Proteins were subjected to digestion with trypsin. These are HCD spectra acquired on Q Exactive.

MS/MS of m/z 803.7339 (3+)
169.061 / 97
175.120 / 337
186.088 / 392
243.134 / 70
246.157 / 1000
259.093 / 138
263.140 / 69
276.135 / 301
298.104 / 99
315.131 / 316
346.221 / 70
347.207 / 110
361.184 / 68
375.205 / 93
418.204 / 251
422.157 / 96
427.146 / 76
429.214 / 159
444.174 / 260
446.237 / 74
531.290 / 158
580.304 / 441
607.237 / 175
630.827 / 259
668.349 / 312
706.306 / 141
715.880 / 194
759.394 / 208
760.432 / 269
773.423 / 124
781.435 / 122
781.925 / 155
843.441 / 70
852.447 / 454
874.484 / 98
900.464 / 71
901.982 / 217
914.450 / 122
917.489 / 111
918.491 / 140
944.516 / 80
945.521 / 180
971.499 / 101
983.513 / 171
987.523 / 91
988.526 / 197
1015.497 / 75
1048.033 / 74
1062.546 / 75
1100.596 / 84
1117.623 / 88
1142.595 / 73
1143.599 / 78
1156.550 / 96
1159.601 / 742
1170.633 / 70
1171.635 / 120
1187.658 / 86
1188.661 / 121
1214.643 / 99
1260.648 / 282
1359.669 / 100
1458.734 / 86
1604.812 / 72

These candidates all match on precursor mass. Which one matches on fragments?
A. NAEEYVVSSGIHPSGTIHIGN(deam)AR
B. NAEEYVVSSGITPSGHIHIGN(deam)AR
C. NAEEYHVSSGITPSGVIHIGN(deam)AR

It's B: NAEEYVVSSGITPSGHIHIGN(deam)AR.

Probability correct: 99%
Interpreted peaks: {"175.12": "y1", "246.16": "y2", "361.18": "y3", "418.20": "y4", "531.29": "y5", "668.35": "y6", "781.44": "y7", "918.49": "y8", "1062.55": "y10", "1159.60": "y11", "580.30": "y11²⁺", "1260.65": "y12", "630.83": "y12²⁺", "715.88": "y14²⁺", "759.39": "y15²⁺", "1604.81": "y16", "852.45": "y17²⁺", "901.98": "y18²⁺", "983.51": "y19²⁺", "1048.03": "y20²⁺", "186.09": "b2", "315.13": "b3", "444.17": "b4", "607.24": "b5", "706.31": "b6", "843.44": "y17-H2O²⁺", "169.06": "b2-NH3", "298.10": "b3-NH3", "427.15": "b4-NH3", "259.09": "int(EE)", "263.14": "int(YV)", "422.16": "int(EEY)"}